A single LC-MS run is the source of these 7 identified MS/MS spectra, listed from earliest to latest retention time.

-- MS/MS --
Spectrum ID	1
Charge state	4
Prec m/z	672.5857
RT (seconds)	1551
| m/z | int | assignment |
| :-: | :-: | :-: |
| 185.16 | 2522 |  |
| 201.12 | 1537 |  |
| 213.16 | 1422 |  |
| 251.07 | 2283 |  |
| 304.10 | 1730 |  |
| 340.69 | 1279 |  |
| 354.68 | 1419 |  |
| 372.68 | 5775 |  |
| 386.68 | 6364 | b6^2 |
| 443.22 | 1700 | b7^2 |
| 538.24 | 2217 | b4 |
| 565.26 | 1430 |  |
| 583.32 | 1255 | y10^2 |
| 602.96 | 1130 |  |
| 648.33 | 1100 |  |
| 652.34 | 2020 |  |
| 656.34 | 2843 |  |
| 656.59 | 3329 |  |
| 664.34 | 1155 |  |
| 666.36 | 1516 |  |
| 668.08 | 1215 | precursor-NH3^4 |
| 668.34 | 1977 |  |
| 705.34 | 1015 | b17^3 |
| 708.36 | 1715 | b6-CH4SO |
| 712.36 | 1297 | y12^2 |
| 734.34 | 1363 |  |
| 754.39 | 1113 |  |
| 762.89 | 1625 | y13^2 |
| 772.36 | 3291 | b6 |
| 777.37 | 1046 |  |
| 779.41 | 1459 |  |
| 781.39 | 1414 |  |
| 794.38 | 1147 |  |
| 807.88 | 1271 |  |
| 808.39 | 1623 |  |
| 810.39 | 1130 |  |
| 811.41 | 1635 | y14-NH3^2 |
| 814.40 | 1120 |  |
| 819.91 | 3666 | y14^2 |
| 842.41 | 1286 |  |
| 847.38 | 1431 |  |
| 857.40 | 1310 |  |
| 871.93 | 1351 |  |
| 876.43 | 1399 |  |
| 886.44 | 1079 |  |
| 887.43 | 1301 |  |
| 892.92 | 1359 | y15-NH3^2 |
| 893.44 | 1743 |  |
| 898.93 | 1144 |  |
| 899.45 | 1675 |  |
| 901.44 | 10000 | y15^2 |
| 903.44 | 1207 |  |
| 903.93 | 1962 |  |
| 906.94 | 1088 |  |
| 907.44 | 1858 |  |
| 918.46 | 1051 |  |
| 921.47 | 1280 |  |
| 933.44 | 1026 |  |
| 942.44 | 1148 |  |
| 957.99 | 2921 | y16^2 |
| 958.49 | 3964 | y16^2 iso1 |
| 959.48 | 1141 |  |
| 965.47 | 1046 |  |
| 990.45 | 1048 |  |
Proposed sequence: M[Oxidation]RFSPHIYNTEEHIDRAVEAVR at M+1, 90%

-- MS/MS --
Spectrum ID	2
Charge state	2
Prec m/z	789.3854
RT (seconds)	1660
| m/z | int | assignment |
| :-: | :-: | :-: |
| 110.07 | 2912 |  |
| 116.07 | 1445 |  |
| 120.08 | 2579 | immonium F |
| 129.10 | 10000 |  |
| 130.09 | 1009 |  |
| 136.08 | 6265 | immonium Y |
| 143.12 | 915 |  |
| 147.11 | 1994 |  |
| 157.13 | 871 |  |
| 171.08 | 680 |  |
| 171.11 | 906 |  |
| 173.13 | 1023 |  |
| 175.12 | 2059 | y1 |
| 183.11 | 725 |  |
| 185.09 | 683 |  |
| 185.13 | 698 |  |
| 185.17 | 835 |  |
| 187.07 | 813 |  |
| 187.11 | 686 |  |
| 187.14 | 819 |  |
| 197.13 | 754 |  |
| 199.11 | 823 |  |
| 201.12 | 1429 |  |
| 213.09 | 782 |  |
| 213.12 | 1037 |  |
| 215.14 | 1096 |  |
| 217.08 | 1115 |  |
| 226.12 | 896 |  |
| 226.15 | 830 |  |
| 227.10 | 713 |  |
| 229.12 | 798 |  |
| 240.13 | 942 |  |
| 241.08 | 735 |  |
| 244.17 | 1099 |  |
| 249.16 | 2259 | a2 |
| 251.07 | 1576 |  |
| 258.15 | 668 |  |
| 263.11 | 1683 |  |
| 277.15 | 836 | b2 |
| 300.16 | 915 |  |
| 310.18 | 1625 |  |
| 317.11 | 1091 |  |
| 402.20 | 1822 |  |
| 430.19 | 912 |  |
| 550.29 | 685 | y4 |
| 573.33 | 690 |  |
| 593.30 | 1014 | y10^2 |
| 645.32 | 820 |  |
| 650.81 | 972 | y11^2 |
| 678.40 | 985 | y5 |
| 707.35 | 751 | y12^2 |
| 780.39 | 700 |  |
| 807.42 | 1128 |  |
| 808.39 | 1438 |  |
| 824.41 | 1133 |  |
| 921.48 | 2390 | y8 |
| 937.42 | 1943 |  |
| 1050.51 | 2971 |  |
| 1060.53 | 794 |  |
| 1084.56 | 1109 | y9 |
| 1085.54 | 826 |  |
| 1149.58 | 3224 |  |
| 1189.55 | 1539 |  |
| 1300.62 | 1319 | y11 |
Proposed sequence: YLDTYGADKFVER at M+1, 99%

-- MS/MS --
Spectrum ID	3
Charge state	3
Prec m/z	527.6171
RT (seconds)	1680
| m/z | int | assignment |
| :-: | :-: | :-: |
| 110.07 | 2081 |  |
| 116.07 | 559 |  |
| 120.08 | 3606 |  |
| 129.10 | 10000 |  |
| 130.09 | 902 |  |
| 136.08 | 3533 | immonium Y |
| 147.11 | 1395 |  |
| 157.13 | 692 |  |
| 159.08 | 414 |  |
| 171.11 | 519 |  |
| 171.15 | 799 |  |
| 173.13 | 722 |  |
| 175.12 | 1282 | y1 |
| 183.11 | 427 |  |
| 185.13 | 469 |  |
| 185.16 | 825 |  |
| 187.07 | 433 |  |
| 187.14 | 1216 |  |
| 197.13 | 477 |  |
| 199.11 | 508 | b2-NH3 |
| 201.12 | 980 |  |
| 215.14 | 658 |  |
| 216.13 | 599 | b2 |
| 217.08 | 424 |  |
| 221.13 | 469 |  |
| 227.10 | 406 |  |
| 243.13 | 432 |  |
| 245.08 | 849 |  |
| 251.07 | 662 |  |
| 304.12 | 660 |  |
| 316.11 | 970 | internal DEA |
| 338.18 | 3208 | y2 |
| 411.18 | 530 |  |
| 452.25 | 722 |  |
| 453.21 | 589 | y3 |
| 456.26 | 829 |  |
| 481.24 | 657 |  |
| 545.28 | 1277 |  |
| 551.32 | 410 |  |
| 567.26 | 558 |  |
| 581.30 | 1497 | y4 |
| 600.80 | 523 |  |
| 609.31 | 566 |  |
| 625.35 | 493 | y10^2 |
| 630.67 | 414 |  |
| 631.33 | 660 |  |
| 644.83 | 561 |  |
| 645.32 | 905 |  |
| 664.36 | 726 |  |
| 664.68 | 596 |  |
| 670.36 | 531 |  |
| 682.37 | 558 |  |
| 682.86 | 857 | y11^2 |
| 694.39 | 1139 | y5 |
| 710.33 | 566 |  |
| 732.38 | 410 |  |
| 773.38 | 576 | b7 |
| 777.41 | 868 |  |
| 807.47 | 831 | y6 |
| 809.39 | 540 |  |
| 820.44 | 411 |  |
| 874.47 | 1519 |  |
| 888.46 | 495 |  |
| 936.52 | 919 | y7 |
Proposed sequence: SKDEALEIIKDYR at M+1, 99%

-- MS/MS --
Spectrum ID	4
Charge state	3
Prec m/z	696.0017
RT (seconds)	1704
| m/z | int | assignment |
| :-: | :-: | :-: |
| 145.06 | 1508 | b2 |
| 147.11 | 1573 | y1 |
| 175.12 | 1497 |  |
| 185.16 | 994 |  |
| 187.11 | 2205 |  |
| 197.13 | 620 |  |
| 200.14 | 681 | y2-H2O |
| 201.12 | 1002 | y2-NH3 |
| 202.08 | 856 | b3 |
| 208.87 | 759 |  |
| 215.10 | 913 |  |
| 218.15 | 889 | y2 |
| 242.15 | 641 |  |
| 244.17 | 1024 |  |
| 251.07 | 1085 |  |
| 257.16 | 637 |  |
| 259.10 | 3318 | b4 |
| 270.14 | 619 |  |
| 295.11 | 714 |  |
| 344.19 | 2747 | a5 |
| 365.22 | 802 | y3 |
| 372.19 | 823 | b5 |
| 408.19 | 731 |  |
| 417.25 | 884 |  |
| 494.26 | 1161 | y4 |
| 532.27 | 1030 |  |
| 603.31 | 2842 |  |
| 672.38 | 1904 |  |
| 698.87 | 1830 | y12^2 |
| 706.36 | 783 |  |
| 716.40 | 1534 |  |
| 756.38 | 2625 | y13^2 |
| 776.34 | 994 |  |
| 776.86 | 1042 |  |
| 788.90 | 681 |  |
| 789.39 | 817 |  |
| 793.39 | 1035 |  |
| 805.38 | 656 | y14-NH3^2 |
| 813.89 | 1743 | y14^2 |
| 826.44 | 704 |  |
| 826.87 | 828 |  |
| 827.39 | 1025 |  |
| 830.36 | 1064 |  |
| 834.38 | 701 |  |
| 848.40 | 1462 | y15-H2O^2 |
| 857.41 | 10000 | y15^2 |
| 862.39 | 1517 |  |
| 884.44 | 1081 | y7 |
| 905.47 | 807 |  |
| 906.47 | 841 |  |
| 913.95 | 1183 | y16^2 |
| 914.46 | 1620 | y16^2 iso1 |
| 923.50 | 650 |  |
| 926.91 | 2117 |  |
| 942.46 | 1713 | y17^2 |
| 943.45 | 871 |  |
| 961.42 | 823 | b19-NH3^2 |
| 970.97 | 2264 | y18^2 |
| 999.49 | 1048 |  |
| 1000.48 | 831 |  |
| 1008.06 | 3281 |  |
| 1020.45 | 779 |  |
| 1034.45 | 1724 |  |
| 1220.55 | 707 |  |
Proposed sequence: SGGGISDDAGRIDKFDEFAK at M+1, 99%

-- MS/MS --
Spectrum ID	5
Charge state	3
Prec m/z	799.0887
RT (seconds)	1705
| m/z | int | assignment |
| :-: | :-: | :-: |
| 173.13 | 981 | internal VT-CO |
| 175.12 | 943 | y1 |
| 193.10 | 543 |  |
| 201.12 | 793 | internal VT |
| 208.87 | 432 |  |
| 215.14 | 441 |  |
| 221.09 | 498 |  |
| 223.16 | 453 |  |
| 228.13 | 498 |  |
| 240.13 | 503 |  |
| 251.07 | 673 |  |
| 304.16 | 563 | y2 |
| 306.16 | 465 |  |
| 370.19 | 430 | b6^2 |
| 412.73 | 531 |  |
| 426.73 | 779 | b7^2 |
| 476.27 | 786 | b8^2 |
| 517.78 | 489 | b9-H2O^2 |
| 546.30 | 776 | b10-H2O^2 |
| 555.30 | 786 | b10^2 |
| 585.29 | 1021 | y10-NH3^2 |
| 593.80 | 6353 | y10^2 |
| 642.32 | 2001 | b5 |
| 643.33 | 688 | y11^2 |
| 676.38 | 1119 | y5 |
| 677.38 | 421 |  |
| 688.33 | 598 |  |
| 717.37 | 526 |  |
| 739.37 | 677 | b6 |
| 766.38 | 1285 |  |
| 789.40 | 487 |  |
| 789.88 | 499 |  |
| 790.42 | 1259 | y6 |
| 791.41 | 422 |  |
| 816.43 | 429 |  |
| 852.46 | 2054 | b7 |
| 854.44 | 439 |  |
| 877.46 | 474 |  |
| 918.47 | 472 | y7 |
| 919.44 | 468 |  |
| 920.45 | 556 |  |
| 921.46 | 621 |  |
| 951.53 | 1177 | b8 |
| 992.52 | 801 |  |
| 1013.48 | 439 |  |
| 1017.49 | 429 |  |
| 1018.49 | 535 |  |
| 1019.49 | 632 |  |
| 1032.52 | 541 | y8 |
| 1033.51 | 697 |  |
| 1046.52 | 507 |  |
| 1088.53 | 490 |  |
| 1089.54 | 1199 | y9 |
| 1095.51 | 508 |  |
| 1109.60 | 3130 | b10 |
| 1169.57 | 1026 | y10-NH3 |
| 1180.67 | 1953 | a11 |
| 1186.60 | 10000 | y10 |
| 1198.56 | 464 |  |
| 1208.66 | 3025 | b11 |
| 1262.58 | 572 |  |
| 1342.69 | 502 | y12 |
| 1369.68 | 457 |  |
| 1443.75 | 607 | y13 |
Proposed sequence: IQREDPLVTGVPGNQNPFKER at M+1, 99%

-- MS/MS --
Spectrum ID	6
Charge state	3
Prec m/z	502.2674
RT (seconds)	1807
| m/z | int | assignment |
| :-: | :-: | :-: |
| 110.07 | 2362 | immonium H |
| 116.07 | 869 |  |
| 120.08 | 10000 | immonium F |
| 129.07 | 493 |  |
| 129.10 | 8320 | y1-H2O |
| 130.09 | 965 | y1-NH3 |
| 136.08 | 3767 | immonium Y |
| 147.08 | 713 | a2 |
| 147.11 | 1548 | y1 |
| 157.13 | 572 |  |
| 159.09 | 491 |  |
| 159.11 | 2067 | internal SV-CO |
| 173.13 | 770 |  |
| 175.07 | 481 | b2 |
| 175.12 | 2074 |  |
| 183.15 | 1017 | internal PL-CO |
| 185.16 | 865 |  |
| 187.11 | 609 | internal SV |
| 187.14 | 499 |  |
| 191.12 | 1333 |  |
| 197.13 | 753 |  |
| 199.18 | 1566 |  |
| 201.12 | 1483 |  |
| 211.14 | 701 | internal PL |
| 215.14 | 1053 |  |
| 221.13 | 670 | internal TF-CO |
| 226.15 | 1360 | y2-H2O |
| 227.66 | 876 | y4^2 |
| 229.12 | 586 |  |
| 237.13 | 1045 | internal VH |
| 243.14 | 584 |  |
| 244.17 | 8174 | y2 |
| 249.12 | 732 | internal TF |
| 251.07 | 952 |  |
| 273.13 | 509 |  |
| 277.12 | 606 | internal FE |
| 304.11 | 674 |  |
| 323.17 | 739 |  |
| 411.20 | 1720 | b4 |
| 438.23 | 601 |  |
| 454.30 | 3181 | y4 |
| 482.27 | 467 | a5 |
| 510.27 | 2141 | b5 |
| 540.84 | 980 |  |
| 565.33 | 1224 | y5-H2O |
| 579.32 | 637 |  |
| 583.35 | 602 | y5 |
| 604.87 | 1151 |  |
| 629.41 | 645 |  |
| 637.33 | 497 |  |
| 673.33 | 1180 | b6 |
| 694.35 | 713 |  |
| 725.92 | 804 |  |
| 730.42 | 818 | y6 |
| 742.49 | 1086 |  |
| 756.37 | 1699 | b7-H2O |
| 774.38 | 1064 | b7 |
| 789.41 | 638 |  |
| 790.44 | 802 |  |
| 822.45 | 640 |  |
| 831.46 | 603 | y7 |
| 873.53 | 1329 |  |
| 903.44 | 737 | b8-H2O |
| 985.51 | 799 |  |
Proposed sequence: SSVHVYTFEPLPK at M+1, 99%

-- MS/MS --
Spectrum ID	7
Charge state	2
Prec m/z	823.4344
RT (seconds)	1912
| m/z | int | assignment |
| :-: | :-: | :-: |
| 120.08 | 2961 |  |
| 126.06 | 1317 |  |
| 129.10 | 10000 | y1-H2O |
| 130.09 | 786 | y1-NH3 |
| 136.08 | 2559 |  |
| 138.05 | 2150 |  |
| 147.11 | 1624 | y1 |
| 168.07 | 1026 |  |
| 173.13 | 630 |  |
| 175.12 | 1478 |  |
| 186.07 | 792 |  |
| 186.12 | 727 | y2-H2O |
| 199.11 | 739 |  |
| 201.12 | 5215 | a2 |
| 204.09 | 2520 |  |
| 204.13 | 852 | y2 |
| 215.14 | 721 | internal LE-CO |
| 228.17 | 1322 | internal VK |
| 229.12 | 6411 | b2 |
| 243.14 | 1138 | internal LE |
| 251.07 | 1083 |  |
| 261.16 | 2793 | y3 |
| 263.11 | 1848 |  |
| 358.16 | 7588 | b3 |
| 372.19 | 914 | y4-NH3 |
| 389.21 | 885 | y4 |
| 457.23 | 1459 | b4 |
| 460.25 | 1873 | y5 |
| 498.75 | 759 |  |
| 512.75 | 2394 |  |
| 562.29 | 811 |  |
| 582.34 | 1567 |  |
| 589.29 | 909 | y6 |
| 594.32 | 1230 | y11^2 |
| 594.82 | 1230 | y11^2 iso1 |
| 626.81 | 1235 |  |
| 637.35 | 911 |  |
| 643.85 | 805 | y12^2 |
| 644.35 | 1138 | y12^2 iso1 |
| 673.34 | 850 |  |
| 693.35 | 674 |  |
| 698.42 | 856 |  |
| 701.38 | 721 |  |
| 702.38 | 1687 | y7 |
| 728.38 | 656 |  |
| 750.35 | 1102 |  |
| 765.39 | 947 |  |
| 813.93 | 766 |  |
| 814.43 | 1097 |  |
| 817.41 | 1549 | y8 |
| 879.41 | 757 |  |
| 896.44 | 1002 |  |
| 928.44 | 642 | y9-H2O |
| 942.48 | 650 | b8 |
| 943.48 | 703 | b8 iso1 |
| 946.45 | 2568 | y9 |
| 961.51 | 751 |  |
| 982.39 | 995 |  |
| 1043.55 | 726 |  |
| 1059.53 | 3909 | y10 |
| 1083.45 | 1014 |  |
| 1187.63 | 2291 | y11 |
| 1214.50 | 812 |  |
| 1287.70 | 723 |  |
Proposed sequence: DLEVKLEDLEAQGGK at M+2, 99%

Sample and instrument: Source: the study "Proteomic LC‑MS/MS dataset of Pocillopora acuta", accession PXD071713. The sample was taken from Pocillopora acuta. Sample details: material: whole larvae (pool of 10); time: planula larva. Protein cleavage by trypsin. Run on Q Exactive HF, fragmented with HCD.